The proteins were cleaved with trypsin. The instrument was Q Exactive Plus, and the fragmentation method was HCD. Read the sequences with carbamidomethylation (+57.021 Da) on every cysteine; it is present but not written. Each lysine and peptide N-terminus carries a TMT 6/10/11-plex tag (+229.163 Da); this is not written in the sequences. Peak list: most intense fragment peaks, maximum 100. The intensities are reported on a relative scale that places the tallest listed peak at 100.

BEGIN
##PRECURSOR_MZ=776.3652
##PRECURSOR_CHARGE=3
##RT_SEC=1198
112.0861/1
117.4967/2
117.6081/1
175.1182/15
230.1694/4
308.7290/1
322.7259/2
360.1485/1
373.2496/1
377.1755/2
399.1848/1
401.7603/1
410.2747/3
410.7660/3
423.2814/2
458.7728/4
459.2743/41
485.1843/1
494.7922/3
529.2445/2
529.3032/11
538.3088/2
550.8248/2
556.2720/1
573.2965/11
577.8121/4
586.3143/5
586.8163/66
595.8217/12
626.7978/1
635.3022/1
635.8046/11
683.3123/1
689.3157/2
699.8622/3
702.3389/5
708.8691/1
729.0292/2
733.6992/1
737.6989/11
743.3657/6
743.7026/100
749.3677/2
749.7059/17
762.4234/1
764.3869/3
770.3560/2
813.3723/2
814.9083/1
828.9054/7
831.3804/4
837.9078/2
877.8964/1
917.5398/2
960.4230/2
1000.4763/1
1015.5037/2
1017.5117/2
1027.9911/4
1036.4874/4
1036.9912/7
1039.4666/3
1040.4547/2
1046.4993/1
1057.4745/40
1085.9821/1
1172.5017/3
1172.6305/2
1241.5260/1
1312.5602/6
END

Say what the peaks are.
175.1182 → y1 +R
377.1755 → y3 +SD
573.2965 → y5 +PV
702.3389 → y6 +E
831.3804 → y7 +E
960.4230 → y8 +E
1057.4745 → y9 +P
529.2445 → y9++
1172.5017 → y10 +D
322.7259 → b2++ +GK
373.2496 → b3++ +T
401.7603 → b4++ +G
917.5398 → b5 +D
459.2743 → b5++
494.7922 → b6++ +A
635.8046 → b8++ +S[+79.9663]D
813.3723 → b11++ +PEE
877.8964 → b12++ +E
360.1485 → y3-NH3
556.2720 → y5-NH3
1039.4666 → y9-H2O
1040.4547 → y9-NH3
1241.5260 → y11-H3PO4
1312.5602 → y12-H3PO4
529.3032 → b7-H3PO4++
1172.6305 → b8-H3PO4
586.8163 → b8-H3PO4++
626.7978 → b8-H2O++
699.8622 → b10-H3PO4++
764.3869 → b11-H3PO4++
828.9054 → b12-H3PO4++
1027.9911 → b16-H3PO4++
743.7026 → p-H3PO4+++
770.3560 → p-H2O+++
399.1848 → int PVSD
485.1843 → int PEEE
112.0861 → imm. R-NH3
230.1694 → whole tag

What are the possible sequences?
GKTGDAS[+79.9663]DPEEEPVSDR [99%]

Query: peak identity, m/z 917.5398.
The ion b5 gives the peak at m/z 917.5398; it corresponds to the first 5 residues (GKTGD), charge 1+.